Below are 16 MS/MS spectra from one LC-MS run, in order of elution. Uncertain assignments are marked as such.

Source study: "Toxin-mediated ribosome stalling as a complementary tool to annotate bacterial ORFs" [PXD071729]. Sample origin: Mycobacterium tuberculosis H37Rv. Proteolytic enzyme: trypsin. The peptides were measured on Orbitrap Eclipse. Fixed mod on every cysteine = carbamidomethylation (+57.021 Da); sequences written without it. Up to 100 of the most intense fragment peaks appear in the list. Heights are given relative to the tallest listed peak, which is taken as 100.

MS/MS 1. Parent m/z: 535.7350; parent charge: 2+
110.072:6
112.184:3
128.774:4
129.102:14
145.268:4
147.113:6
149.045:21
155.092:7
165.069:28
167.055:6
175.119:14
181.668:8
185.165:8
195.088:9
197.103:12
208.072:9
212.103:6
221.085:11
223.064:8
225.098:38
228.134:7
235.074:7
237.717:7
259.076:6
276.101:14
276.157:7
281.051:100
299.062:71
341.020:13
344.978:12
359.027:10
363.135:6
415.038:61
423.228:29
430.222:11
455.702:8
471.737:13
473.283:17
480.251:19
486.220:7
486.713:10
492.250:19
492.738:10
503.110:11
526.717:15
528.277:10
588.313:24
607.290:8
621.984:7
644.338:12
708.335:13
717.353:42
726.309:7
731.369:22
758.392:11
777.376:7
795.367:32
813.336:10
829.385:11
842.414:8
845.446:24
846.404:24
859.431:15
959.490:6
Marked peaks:
mz,ion
175.12,y1 +R
607.29,y5
708.34,y6 +T
795.37,y7 +S
276.10,b2 +M[Oxidation]Q
363.14,b3 +S
644.34,y6-CH4SO
731.37,y7-CH4SO
859.43,y8-CH4SO
212.10,b2-CH4SO
259.08,b2-NH3
Possible identities:
1. M[Oxidation]QSTDGM[Oxidation]IR [strong]
Molecular formula: C40H71N13O17S2 | Explained intensity: 15% | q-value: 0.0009 | Protein match: Pyruvate kinase (pyk, P9WKE5) | Precursor neutral mass: 1069.455 Da

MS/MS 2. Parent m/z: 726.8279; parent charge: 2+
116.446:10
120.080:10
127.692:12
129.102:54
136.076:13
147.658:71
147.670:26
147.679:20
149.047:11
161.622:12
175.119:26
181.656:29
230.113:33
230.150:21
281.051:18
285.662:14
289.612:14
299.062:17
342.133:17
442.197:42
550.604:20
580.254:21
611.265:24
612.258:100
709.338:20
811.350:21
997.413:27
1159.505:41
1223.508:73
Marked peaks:
mz,ion
175.12,y1 +R
611.27,y5
811.35,y7 +AE
997.41,y9 +DA
1223.51,y11 +PE
612.26,y11 2+
230.15,b2 +TK
1159.51,y11-CH4SO
580.25,y11-CH4SO 2+
342.13,int PED
Possible identities:
1. TKPEDAAESMAM[Oxidation]R [weak]
2. TKPEDAAESM[Oxidation]AMR [weak]
Protein match: Response regulator MprA (mprA, P9WGM9) | Precursor neutral mass: 1451.641 Da

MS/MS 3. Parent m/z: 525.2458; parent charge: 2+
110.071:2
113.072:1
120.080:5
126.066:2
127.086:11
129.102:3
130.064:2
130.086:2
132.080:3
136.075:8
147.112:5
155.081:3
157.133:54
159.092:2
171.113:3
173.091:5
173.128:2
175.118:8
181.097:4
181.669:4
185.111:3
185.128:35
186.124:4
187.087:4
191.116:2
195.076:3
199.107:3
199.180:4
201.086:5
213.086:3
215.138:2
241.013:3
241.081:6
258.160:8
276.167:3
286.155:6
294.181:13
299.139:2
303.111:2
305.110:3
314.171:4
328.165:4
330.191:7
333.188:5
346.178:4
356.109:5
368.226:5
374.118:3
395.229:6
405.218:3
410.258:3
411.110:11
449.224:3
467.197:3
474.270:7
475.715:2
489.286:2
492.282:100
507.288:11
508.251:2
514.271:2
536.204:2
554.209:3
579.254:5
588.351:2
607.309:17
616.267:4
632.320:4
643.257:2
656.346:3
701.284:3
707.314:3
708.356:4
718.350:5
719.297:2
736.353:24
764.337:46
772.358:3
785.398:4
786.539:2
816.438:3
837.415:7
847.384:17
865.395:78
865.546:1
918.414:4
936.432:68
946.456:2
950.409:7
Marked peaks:
mz,ion
175.12,y1 +R
333.19,y3 +SA
579.25,y5 +MD
707.31,y6 +Q
764.34,y7 +G
950.41,y8 +W
475.72,y8 2+
286.16,b2 +VW
467.20,y8-NH3 2+
258.16,a2
159.09,imm. W
Possible identities:
1. VWGQMDSAR [strong]
Molecular formula: C44H68N14O14S | Explained intensity: 13% | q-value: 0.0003 | Protein match: Glutamate--cysteine ligase EgtA (egtA, P9WPK7) | Precursor neutral mass: 1048.477 Da
Likely also present: LAEEDPTFK, charge 2, m/z 525.26; its peaks: y1 147.11, b2 185.13, y2 294.18, b3 314.17, y3 395.23, y4 492.28, y5 607.31, y6 736.35, y7 865.40, y8 936.43

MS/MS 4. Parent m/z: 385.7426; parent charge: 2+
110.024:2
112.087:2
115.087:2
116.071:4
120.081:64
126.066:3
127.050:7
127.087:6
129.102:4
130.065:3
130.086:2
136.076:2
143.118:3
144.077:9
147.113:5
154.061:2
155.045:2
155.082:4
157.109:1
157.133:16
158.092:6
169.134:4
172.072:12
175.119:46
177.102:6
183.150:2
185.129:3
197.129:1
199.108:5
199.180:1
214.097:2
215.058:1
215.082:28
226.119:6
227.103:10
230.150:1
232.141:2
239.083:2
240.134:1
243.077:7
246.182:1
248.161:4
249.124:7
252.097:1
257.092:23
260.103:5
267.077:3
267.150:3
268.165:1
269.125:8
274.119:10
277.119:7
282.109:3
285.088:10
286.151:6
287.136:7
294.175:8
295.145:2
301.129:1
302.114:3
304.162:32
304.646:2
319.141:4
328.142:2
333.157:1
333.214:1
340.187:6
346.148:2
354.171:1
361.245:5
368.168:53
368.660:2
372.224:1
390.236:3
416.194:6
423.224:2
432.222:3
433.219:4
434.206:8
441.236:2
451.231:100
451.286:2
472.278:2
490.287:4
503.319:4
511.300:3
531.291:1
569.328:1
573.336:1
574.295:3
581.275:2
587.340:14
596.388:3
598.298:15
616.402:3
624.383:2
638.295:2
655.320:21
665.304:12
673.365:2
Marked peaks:
mz,ion
147.11,y1 +K
246.18,y2 +V
333.21,y3 +S
390.24,y4 +G
503.32,y5 +L
616.40,y6 +L
155.08,b2 +GP
268.17,b3 +L
129.10,y1-H2O
130.09,y1-NH3
372.22,y4-H2O
127.09,a2
Possible identities:
1. GPLLGSVK [strong]
Molecular formula: C35H63N9O10 | Explained intensity: 5% | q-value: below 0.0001 | Protein match: Polyketide synthetase MbtC (Polyketide synthase) (mbtC, P71718) | Precursor neutral mass: 769.471 Da

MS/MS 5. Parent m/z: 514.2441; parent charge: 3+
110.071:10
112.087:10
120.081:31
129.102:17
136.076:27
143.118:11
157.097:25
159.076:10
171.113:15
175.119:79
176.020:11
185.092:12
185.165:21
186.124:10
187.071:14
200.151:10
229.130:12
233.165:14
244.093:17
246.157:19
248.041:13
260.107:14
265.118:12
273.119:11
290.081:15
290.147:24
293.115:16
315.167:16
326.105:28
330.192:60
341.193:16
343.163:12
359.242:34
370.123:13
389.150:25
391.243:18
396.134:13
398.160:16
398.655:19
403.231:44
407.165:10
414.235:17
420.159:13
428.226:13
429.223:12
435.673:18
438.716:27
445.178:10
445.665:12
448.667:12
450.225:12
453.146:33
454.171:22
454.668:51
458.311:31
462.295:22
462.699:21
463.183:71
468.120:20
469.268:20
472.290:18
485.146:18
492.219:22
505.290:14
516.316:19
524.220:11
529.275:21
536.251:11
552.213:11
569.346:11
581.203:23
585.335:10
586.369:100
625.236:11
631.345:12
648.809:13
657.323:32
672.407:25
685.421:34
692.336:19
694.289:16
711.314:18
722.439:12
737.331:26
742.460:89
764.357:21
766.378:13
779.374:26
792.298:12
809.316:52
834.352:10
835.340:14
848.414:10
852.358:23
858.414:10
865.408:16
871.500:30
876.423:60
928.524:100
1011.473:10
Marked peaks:
mz,ion
341.19,y3 +HGK
428.23,y4 +S
529.28,y5 +T
692.34,y6 +Y
779.37,y7 +S
876.42,y8 +P
438.72,y8 2+
260.11,b2 +VC
389.15,b3 +E
552.21,b4 +Y
129.10,y1-H2O
186.12,y2-H2O
858.41,y8-H2O
524.22,a4
110.07,imm. H
136.08,imm. Y
Possible identities:
1. VCEYLPSYTSHGK [strong]
Molecular formula: C68H101N17O22S | Explained intensity: 14% | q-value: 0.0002 | Protein match: Probable lipase LipE (lipE, P72041) | Precursor neutral mass: 1539.710 Da

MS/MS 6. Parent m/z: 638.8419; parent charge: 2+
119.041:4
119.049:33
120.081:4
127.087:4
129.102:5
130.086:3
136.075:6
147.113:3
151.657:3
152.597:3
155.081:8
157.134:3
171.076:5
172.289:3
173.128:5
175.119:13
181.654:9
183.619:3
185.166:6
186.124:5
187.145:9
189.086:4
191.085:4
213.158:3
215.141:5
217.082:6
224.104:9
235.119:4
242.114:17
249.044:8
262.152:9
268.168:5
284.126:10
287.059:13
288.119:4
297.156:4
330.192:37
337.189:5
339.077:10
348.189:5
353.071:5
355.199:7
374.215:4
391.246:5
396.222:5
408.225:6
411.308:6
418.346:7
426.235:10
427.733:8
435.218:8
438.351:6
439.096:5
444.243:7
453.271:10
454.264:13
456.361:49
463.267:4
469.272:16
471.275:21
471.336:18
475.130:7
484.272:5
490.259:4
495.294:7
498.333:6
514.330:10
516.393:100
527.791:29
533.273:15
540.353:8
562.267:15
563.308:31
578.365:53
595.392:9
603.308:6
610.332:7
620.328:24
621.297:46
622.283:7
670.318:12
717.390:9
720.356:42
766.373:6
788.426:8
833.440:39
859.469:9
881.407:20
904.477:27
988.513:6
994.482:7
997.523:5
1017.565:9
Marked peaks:
mz,ion
147.11,y1 +K
348.19,y4 +GSG
435.22,y5 +S
720.36,y8 +VGE
833.44,y9 +I
904.48,y10 +A
1017.57,y11 +L
444.24,b5
129.10,y1-H2O
130.09,y1-NH3
186.12,y2-H2O
242.11,b3-H2O
355.20,b4-H2O
426.24,b5-H2O
Possible identities:
1. ASTLAIVGESGSGK [very strong]
Molecular formula: C53H93N15O21 | Explained intensity: 17% | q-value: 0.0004 | Protein match: Probable dipeptide-transport ATP-binding protein ABC transporter DppD (dppD, I6Y482) | Precursor neutral mass: 1275.669 Da
Likely also present: TDAEAANLIDSR, charge 2, m/z 638.31; its peaks: y1 175.12, b2 217.08, y2 262.15, b3 288.12, y6 717.39, y7 788.43, y8 859.47, y9 988.51

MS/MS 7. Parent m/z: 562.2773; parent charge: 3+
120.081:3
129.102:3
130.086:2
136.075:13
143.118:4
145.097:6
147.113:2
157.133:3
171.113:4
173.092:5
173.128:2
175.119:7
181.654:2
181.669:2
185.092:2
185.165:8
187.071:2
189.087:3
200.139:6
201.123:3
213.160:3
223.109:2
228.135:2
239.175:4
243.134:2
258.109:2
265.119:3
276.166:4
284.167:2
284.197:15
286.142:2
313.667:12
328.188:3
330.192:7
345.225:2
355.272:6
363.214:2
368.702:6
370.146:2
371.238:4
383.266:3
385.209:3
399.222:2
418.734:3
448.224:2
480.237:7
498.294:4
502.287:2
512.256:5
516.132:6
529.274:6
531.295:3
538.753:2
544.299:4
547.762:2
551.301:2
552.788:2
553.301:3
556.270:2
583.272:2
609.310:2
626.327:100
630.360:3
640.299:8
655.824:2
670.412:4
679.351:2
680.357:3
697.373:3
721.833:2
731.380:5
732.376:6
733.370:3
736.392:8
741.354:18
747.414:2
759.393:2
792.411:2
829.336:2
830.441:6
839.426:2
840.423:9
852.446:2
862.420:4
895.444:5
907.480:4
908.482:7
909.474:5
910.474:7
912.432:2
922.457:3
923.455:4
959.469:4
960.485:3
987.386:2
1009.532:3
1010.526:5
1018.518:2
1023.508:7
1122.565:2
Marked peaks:
mz,ion
175.12,y1 +R
371.24,y3 +PV
502.29,y4 +M
736.39,y6 +PH
368.70,y6 2+
922.46,y8 +GE
1023.51,y9 +T
512.26,y9 2+
1122.57,y10 +V
655.82,y12 2+ +GM
173.09,b2 +TA
243.13,y4-NH3 2+
552.79,y10-H2O 2+
583.27,b12-H2O 2+
145.10,a2
556.27,precursor-H2O 3+
Possible identities:
1. TATTGMVTGEPHMPVR [strong]
Molecular formula: C70H117N21O23S2 | Explained intensity: 13% | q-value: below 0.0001 | Protein match: Putative ligase Rv1013 (pks16, O05598) | Precursor neutral mass: 1683.810 Da

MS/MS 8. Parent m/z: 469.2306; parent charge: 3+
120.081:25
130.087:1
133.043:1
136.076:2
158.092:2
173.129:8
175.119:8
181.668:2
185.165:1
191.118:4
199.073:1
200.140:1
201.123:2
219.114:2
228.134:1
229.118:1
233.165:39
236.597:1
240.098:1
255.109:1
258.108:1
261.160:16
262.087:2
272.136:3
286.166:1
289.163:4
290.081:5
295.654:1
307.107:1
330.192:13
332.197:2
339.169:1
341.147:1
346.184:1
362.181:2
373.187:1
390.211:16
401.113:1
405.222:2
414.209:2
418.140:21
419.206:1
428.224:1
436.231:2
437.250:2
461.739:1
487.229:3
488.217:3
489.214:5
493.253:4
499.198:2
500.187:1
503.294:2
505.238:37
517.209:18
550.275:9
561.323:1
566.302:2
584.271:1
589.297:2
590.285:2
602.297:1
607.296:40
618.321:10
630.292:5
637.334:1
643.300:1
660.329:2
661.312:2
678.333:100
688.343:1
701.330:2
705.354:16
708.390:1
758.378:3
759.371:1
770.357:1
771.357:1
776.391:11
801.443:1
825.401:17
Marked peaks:
mz,ion
175.12,y1 +R
289.16,y2 +N
390.21,y3 +T
505.24,y4 +D
618.32,y5 +I
705.35,y6 +S
776.39,y7 +A
290.08,b2 +CE
418.14,b3 +Q
517.21,b4 +V
630.29,b5 +L
701.33,b6 +A
158.09,y1-NH3
272.14,y2-NH3
373.19,y3-NH3
487.23,y4-H2O
758.38,y7-H2O
759.37,y7-NH3
401.11,b3-NH3
499.20,b4-H2O
500.19,b4-NH3
770.36,b7-H2O
133.04,a1
262.09,a2
489.21,a4
602.30,a5
Possible identities:
1. CEQVLASIDTNR [very strong]
Molecular formula: C56H96N18O22S | Explained intensity: 35% | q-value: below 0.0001 | Protein match: Hydroxymycolate synthase MmaA4 (mmaA4, Q79FX8) | Precursor neutral mass: 1404.670 Da
Likely also present: LFAGGGFGGR, charge 2, m/z 469.75; its peaks: b2 261.16, b3 332.20, y4 436.23, y5 493.25, y6 550.28, y7 607.30, y8 678.33, y9 825.40

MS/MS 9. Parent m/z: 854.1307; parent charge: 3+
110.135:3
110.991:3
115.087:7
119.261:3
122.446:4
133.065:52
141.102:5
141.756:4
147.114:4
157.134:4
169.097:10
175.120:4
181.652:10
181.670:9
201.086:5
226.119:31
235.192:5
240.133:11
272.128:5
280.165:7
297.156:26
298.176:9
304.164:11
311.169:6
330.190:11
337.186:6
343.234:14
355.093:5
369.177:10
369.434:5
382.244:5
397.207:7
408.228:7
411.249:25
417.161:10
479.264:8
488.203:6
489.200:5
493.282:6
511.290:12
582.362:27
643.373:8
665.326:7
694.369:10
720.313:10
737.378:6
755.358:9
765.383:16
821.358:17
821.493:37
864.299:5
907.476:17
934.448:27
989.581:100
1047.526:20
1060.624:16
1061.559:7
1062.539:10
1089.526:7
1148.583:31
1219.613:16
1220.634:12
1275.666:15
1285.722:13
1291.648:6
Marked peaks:
mz,ion
147.11,y1 +K
343.23,y3 +PV
582.36,y6 +PAA
821.49,y9 +PAA
411.25,y9 2+
989.58,y11 +PA
1060.62,y12 +A
1285.72,y14 +PQ
643.37,y14 2+
311.17,b4
511.29,b6 +VT
907.48,b10
1275.67,b14
493.28,b6-H2O
115.09,a2
240.13,int AAP
272.13,int AEA
280.17,int PVT-H2O
297.16,int APQ
298.18,int PVT
337.19,int APAP
369.18,int EAPA
397.21,int PVEA
408.23,int PAPAA
479.26,int PAAPAA
Possible identities:
1. AAAPVTPVEAPAEAPQAPAPAAPAAPVK [strong]
Molecular formula: C116H186N30O35 | Explained intensity: 49% | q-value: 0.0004 | Protein match: Probable iron-sulfur-binding reductase (Rv0338c, O33268) | Precursor neutral mass: 2559.370 Da

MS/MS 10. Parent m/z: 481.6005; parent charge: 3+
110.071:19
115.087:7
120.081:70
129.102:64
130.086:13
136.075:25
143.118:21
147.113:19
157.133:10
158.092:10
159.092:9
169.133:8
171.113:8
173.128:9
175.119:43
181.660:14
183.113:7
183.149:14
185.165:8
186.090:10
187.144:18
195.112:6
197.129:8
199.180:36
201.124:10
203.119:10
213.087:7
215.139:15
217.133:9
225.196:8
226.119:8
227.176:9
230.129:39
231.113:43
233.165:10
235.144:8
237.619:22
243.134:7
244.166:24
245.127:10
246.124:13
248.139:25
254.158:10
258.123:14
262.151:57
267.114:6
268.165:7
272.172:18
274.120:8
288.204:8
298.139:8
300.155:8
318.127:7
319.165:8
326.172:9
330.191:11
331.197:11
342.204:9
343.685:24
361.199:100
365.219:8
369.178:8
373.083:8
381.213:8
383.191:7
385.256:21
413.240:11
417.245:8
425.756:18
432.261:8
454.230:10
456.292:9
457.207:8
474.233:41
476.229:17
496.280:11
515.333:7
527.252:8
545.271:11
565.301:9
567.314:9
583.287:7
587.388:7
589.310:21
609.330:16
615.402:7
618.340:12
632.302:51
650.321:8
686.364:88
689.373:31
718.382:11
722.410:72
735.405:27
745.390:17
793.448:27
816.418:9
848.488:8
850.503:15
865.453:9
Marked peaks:
mz,ion
175.12,y1 +R
262.15,y2 +S
474.23,y4 +PD
237.62,y4 2+
545.27,y5 +A
632.30,y6 +S
745.39,y7 +L
816.42,y8 +A
227.18,b2 +LL
342.20,b3 +D
413.24,b4 +A
158.09,y1-NH3
245.13,y2-NH3
457.21,y4-NH3
527.25,y5-H2O
199.18,a2
300.16,int LDA
Possible identities:
1. LLDAITALSAPDSR [very strong]
Molecular formula: C62H107N17O22 | Explained intensity: 21% | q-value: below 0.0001 | Protein match: Putative S-adenosyl-L-methionine-dependent methyltransferase Rv3399 (Rv3399, P9WFH1) | Precursor neutral mass: 1441.780 Da

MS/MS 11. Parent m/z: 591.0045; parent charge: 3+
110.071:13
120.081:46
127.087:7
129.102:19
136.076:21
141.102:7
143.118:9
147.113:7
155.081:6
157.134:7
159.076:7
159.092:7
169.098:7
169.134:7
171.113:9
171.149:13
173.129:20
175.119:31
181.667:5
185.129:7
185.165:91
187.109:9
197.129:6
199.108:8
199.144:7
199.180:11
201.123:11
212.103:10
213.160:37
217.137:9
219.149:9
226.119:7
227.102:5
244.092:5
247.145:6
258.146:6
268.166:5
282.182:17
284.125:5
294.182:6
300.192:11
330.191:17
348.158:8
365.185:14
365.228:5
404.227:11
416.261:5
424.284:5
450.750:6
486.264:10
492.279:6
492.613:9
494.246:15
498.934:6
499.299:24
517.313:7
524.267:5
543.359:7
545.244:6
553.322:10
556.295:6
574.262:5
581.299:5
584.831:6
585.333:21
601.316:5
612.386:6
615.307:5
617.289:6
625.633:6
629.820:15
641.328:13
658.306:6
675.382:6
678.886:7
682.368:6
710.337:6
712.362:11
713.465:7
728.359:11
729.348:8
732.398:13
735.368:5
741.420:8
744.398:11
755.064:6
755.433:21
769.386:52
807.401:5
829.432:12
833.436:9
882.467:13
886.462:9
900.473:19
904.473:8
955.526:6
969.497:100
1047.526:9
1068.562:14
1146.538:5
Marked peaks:
mz,ion
175.12,y1 +R
404.23,y4 +GAT
517.31,y5 +I
675.38,y7 +GT
732.40,y8 +G
833.44,y9 +T
904.47,y10 +A
199.14,b2 +VV
499.30,y5-H2O
886.46,y10-H2O
171.15,a2
585.33,precursor-NH3 3+
Possible identities:
1. VVIIDDVLATGGTIGATR [strong]
Molecular formula: C77H135N21O26 | Explained intensity: 13% | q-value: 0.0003 | Protein match: Adenine phosphoribosyltransferase (apt, P9WQ07) | Precursor neutral mass: 1769.992 Da

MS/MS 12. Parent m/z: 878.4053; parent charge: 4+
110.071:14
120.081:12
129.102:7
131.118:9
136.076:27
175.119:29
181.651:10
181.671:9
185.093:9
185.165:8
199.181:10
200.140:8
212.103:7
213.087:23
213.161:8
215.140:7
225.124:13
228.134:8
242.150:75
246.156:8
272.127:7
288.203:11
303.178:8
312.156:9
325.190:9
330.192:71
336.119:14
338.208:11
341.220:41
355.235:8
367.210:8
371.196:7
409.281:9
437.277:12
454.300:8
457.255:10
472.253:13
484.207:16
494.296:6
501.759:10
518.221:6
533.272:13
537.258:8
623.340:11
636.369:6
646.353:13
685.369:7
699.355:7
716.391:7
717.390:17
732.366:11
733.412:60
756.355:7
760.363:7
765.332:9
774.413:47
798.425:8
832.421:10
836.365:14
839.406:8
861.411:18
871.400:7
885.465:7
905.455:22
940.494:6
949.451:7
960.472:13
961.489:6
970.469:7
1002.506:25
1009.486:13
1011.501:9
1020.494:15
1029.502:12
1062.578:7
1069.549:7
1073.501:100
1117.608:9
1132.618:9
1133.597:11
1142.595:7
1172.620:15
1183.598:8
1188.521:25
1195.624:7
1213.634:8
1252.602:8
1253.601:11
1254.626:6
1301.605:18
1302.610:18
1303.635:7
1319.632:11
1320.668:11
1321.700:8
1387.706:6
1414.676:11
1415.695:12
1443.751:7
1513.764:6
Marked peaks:
mz,ion
175.12,y1 +R
303.18,y2 +Q
533.27,y4 +TE
646.35,y5 +L
717.39,y6 +A
774.41,y7 +G
905.46,y8 +M
1002.51,y9 +P
501.76,y9 2+
336.12,b3 +YGD
970.47,y17-H2O 2+
518.22,b5-H2O
110.07,imm. H
120.08,imm. F
136.08,imm. Y
Possible identities:
1. YGDVTVLDHM[Oxidation]AYDGLHDVFTDQPMGALTEQR [strong]
Molecular formula: C152H228N40O52S2 | Explained intensity: 19% | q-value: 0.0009 | Protein match: Probable acetyl-CoA acetyltransferase (fadA4, P9WG69) | Precursor neutral mass: 3509.592 Da

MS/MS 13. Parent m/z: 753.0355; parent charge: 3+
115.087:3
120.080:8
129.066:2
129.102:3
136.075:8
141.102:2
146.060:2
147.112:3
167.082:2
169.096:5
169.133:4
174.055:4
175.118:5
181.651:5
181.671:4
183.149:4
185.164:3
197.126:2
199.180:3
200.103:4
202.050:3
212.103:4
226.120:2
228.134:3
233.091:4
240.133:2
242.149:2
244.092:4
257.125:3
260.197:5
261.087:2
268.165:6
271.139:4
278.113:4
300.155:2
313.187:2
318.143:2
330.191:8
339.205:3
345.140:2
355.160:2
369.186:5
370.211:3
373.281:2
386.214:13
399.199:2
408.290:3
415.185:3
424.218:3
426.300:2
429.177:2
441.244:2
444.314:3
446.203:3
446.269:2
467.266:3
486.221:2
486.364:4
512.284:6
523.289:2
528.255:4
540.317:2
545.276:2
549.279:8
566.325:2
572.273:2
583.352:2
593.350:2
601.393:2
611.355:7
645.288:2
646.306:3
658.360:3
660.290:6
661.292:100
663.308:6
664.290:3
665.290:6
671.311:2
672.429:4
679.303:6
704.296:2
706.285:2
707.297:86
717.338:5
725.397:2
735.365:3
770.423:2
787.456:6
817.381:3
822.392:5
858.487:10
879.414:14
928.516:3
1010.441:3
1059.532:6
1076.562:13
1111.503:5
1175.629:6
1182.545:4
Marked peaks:
mz,ion
175.12,y1 +R
386.21,y3 +PN
549.28,y4 +Y
822.39,y6 +CL
879.41,y7 +G
1111.50,y9 +TM
1182.55,y10 +A
278.11,b2 +YN
446.20,b4 +PA
545.28,b5 +V
658.36,b6 +I
369.19,y3-NH3
261.09,b2-NH3
429.18,b4-NH3
120.08,imm. F
136.08,imm. Y
Possible identities:
1. YNPAVIAQAFATMGCLYPNR [very strong]
Molecular formula: C101H153N27O28S2 | Explained intensity: 16% | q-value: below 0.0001 | Protein match: F420-dependent glucose-6-phosphate dehydrogenase (fgd1, P9WNE1) | Precursor neutral mass: 2256.085 Da

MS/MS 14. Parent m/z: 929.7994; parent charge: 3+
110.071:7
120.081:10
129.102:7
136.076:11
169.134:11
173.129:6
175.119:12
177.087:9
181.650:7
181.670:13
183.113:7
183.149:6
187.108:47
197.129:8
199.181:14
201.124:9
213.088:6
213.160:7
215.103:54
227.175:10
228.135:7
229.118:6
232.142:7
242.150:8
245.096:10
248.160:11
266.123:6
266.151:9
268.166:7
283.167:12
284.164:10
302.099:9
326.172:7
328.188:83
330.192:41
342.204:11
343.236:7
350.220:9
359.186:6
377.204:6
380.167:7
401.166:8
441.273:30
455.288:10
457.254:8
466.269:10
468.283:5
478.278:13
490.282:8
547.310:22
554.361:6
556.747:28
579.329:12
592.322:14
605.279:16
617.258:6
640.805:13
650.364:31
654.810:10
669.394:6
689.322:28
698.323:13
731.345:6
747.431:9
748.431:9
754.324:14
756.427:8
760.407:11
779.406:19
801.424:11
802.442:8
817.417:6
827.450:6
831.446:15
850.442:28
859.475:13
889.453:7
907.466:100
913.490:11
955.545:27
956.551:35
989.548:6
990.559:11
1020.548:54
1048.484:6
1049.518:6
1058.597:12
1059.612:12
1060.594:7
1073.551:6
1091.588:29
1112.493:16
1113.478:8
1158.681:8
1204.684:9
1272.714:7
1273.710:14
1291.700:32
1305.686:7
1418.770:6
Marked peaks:
mz,ion
175.12,y1 +R
232.14,y2 +G
478.28,y4 +FV
579.33,y5 +T
650.36,y6 +A
779.41,y7 +E
850.44,y8 +A
907.47,y9 +G
1020.55,y10 +L
1091.59,y11 +A
1291.70,y13 +SL
889.45,y9-H2O
242.15,int ALG
266.15,int PVS-H2O
284.16,int PVS
468.28,int PVSLA
617.26,int PM[Oxidation]GSLD
110.07,imm. H
120.08,imm. F
Possible identities:
1. STPM[Oxidation]GSLDHPFNPVSLALGAEATFVGR [very strong]
Molecular formula: C123H191N33O39S | Explained intensity: 28% | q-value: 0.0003 | Protein match: 2-oxoglutarate oxidoreductase subunit KorB (korB, O53181) | Precursor neutral mass: 2786.376 Da

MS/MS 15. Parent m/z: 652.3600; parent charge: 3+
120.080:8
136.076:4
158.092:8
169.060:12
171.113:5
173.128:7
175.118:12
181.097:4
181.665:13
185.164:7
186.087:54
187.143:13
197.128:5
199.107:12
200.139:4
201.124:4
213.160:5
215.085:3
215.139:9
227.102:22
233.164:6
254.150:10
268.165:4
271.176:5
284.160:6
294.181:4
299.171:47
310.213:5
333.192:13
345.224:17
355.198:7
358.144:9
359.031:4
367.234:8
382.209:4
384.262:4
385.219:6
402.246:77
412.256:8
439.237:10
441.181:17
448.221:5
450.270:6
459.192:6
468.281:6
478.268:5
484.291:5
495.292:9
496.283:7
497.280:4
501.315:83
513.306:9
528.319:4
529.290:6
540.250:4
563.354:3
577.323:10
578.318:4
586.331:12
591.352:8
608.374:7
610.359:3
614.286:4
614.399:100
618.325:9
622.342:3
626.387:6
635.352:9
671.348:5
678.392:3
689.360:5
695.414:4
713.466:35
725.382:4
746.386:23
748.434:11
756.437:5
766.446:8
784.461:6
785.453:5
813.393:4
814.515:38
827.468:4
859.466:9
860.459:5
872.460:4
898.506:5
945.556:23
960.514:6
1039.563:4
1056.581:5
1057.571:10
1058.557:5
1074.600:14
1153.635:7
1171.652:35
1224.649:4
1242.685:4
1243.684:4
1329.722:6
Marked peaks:
mz,ion
333.19,y2 +WK
448.22,y3 +D
618.33,y5 +GL
689.36,y6 +A
746.39,y7 +G
859.47,y8 +L
960.51,y9 +T
1057.57,y10 +P
529.29,y10 2+
528.32,b5
756.44,b7 +LD
827.47,b8 +A
898.51,b9 +A
671.35,y6-H2O
1039.56,y10-H2O
233.16,a2
120.08,imm. F
Possible identities:
1. LFGPLLDAAPTLGAGLDWK [strong]
Molecular formula: C93H143N21O25 | Explained intensity: 11% | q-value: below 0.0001 | Protein match: Ribonuclease 3 (rnc, P9WH03) | Precursor neutral mass: 1954.058 Da
Likely also present: ANLLTLSAPEMTVLVGGLR, charge 3, m/z 652.37; its peaks: y1 175.12, b2 186.09, b3 299.17, y3 345.22, y4 402.25, b4 412.26, y5 501.32, b5 513.31, y6 614.40, b6 626.39, y7 713.47, b8 784.46, y8 814.52, y9 945.56, y10 1074.60, y11 1171.65, y12 1242.69, y13 1329.72

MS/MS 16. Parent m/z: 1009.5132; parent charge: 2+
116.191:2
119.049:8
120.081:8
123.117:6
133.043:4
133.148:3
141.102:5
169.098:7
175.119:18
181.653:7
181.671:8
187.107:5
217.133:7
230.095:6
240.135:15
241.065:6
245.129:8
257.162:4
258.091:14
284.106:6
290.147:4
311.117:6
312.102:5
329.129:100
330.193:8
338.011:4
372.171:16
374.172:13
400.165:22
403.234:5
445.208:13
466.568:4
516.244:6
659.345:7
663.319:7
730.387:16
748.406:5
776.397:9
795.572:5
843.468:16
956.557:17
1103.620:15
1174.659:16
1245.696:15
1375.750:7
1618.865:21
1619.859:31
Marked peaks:
mz,ion
175.12,y1 +R
290.15,y2 +D
659.35,y6
730.39,y7 +A
843.47,y8 +I
956.56,y9 +L
1103.62,y10 +F
1174.66,y11 +A
1245.70,y12 +A
1618.87,y15 +PFE
258.09,b2 +CP
329.13,b3 +A
400.17,b4 +A
311.12,b3-H2O
133.04,a1
230.10,a2
372.17,a4
141.10,int PA-CO
169.10,int PA
217.13,int PF-CO
240.14,int PAA
245.13,int PF
374.17,int PFE
403.23,int AAFL
445.21,int APFE
516.24,int PFEAA
120.08,imm. F
1619.86,y15 M+1
Possible identities:
1. CPAAPFEAAFLIAAQLGDR [very strong]
Molecular formula: C91H140N24O26S | Explained intensity: 80% | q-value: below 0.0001 | Protein match: Possible dehydrogenase/reductase (Rv0331, O07255) | Precursor neutral mass: 2017.012 Da